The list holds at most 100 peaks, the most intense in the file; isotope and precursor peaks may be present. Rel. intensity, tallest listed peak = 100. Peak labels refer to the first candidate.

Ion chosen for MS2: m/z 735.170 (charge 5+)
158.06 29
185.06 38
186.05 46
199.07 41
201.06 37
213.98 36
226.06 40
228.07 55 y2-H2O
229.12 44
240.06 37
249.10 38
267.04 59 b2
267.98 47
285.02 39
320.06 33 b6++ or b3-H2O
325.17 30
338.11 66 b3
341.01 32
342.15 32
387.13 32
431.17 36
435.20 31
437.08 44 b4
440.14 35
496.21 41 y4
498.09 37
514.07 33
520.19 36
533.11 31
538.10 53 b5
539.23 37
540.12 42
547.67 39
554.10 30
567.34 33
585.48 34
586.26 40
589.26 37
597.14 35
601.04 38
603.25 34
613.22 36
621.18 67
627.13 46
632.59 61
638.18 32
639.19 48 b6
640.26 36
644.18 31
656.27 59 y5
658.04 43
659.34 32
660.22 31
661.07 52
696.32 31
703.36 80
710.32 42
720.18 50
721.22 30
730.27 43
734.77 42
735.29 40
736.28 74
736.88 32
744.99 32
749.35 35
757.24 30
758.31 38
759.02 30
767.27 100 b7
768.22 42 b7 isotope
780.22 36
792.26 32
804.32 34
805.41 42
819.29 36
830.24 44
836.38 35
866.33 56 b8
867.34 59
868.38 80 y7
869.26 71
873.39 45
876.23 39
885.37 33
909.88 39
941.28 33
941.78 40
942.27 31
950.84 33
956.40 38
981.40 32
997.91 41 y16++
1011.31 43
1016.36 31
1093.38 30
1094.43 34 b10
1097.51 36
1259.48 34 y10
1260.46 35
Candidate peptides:
1. EHAVTTQVNNVVGTLNILYAM[Oxidation]KEDFPDC[Carbamidomethyl]HLVK (0.98)
PTMs: oxidation on M21 and carbamidomethylation on C28
Chemical formula: C161H255N43O51S2
Monoisotopic mass: 3670.8124 Da
From protein: UDP-sulfoquinovose synthase (Tery_0398, Q119G0)
Location: 110-141
Protein's organism: Trichodesmium erythraeum
Neutral mass: 3670.814 Da

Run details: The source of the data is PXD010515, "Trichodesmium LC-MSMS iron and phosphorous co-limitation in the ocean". The sample originates from Trichodesmium erythraeum IMS101. Trichodesmium erythraeum IMS101 was grown under replete, iron-limited, phosphorus-limited and Fe/P co-limited conditions. Cell lines had been selected under 380 or 750 ppm CO2 for about 7 years. The study compares label-free proteomes across nutrient and CO2 treatments with three biological replicates each. Sample details: strain: IMS101. The protease here was trypsin. Source instrument: Orbitrap Fusion. MS2 resolution: low (0.5 m/z tolerance).